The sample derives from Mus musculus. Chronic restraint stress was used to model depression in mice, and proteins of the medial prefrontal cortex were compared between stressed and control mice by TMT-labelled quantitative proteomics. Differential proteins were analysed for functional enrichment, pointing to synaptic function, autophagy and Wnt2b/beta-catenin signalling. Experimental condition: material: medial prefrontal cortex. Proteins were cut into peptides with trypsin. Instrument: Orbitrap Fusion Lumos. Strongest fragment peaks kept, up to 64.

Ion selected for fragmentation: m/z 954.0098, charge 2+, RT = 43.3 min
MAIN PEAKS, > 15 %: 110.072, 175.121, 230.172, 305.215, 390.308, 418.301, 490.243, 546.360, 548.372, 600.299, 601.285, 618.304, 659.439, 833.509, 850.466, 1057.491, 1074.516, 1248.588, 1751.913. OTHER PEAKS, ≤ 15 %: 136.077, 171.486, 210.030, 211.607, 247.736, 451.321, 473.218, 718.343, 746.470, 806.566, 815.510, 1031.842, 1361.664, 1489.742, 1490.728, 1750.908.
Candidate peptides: {"(+304.21)-LQISSPPFDQPMSR": "very high"}
Formula: C78[13C]7H136N20[15N]2O25S
Monoisotopic mass: 1905.9943 Da
Mass error: +5.6 ppm
Explained intensity: 66%
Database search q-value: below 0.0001
Source protein: Cyclin-dependent kinase 17 (Cdk17, Q8K0D0)
Neutral mass: 1906.005 Da
Order taken from the database: P6-D9, P11-S13
Fragment assignments:
y(1)	175.12
cleaved tag	305.22
a(1)	390.31
b(1)	418.30
y(4)-NH3	473.22
y(4)	490.24
b(2)	546.36
y(5)-H2O	600.30
y(5)-NH3	601.29
y(5)	618.30
b(3)	659.44
b(4)	746.47
b(5)-H2O	815.51
b(5)	833.51
y(9)-NH3	1057.49
y(9)	1074.52
y(11)	1248.59
y(12)	1361.66
y(13)	1489.74